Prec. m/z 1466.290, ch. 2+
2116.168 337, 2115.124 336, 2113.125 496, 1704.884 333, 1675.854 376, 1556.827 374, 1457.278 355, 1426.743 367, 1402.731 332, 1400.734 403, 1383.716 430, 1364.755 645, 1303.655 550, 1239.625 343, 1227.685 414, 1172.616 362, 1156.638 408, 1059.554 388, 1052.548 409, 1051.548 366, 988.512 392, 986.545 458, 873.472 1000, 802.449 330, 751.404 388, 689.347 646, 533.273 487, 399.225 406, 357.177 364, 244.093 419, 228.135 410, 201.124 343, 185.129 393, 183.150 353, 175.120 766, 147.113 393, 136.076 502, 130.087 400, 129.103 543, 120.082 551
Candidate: IGGILAN[Deamidated]ELSVDEAALHAAVIAINEAVEK
Certainty: probable
Elemental formula: C129H215N33O44
Monoisotopic mass: 2930.5601 Da
Intensity explained: 59%
Backbone bonds with an ion: 10 of 28
Protein match: Ras GTPase-activating-like protein IQGAP2 (IQGAP2, Q13576)
Position in protein: 199-227
Organism: Homo sapiens
Annotated peaks:
129.103 → y(1)-H2O
130.087 → y(1)-NH3
147.113 → y(1)
185.129 → int(LA)
201.124 → int(LS)
228.135 → b(3)
244.093 → int(NE)
357.177 → int(INE)
689.347 → y(6)
751.404 → b(8)-H2O
873.472 → y(8)
986.545 → y(9)
1051.548 → b(11)-NH3
1052.548 → b(11)-NH3 M+1
1156.638 → y(11)
1227.685 → y(12)
1239.625 → y(24)++
1364.755 → y(13)
1383.716 → b(14)
1400.734 → y(28)-H2O++
1457.278 → p-H2O++
1704.884 → b(17)
2113.125 → b(22)-NH3

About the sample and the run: The biological source of the sample is Homo sapiens. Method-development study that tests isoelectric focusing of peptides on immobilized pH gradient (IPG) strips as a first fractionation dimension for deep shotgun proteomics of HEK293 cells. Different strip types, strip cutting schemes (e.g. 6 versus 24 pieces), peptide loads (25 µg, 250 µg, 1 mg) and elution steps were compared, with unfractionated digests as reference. Experimental condition: run type: fraction series; strain: HEK293; material: cells; dose: 250 µg peptide; fraction: 02. Digestion of the proteins employed trypsin. Fragmentation was carried out by HCD.